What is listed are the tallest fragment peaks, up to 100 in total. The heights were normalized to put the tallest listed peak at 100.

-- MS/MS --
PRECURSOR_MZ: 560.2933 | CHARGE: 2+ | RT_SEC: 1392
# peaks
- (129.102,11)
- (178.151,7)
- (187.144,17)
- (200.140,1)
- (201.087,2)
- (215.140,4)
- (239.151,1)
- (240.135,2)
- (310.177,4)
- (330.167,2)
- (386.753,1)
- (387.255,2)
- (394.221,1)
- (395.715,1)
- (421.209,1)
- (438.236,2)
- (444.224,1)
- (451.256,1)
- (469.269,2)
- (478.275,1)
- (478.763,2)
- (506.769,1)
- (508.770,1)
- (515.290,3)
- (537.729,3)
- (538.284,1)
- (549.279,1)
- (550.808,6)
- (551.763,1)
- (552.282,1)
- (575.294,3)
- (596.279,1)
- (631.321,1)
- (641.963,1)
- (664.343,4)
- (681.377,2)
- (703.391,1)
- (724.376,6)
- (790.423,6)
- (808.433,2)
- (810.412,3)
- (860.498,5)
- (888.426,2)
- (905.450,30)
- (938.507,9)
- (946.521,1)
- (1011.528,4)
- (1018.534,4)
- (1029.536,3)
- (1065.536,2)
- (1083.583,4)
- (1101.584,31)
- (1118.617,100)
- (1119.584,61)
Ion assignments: 310.18: y2 +KY, 438.24: y3 +Q, 575.29: y4 +H, 703.39: y5 +K, 790.42: y6 +S, 395.72: y6(2+), 905.45: y7 +D, 1018.53: y8 +L, 215.14: b2 +TL, 330.17: b3 +D, 810.41: b7, 938.51: b8 +K, 421.21: y3-NH3, 888.43: y7-NH3, 444.22: y7-H2O(2+), 664.34: b6-H2O, 187.14: a2, 1119.58: precursor, 394.22: internal-KHQ
Likeliest peptide: TLDSKHQKY
How sure: 99%
Could also be: none in contention
Formula: C49H78N14O16
Theoretical neutral mass: 1118.5720 Da
Precursor error: +0.0 ppm
Share of listed intensity explained: 43%
Backbone bonds with an ion: 8 of 8
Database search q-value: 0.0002
Protein: Centrosome-associated protein 350 (CEP350, Q5VT06)
Residues: 1514-1522
Protein's organism: Homo sapiens
Precursor neutral mass: 1118.572 Da
Order not shown by the fragments: none

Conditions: The sample under study is from Homo sapiens. Conditions of this sample: strain: HCT116; material: colon cancer cells. Undigested sample; no protease applied. Source instrument: Orbitrap Fusion Lumos.